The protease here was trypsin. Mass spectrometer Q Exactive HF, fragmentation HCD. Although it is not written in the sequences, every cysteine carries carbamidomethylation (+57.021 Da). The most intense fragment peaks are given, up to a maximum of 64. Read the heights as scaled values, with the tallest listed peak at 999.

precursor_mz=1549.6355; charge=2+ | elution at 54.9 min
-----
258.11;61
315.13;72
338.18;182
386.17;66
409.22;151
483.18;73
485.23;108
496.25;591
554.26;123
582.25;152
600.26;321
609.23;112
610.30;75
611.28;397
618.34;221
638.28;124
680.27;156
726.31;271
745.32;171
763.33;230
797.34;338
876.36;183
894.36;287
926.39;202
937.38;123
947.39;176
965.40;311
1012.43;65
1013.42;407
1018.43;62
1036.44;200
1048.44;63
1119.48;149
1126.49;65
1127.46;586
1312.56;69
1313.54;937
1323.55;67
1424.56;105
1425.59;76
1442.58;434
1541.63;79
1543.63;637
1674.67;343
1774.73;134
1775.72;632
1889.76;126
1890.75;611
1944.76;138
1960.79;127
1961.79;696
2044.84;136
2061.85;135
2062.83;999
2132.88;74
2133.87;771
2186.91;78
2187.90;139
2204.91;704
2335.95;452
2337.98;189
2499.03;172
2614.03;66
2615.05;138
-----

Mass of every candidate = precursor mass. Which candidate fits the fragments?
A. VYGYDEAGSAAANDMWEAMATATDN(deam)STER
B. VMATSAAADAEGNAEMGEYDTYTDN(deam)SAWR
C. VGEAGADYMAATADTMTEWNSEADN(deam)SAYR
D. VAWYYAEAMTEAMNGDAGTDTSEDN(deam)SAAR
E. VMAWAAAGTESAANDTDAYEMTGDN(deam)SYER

C, peptide VGEAGADYMAATADTMTEWNSEADN(deam)SAYR.

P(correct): 98%
Peaks accounted for: 258.11 is int. GEA, 315.13 is int. GEAG, 338.18 is y_2, 409.22 is y_3, 485.23 is b_6, 496.25 is y_4, 582.25 is b_7-H2O, 600.26 is b_7, 611.28 is y_5, 726.31 is y_6, 745.32 is b_8-H2O, 763.33 is b_8, 797.34 is y_7, 876.36 is b_9-H2O, 894.36 is b_9, 926.39 is y_8, 947.39 is b_10-H2O, 965.40 is b_10, 1013.42 is y_9, 1018.43 is b_11-H2O, 1036.44 is b_11, 1119.48 is b_12-H2O, 1127.46 is y_10, 1313.54 is y_11, 1323.55 is b_14, 1424.56 is y_12-H2O, 1442.58 is y_12, 1543.63 is y_13, 1674.67 is y_14, 1775.72 is y_15, 1890.75 is y_16, 1944.76 is y_17-NH3, 1961.79 is y_17, 2044.84 is y_18-H2O, 2062.83 is y_18, 2133.87 is y_19, 2186.91 is y_20-H2O, 2187.90 is y_20-NH3, 2204.91 is y_20, 2335.95 is y_21, 2499.03 is y_22, 2614.03 is y_23, 2615.05 is y_23 iso1